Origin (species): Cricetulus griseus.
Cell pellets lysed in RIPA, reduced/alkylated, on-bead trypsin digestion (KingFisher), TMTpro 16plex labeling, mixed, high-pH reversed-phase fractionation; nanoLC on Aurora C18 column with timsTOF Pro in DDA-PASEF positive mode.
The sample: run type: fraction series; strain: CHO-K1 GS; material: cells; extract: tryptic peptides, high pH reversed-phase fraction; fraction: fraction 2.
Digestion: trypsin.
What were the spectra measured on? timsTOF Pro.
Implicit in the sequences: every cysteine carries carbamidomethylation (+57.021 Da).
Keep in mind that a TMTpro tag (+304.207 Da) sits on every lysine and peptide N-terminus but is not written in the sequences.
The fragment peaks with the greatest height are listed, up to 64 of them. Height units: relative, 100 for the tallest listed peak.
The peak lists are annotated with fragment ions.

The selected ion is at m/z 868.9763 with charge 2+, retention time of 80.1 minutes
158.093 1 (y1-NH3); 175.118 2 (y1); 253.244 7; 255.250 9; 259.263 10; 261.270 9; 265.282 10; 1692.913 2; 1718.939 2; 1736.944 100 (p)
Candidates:
* GGGALVENTTTGLSR | 0.60
Observed mass: 1735.938 Da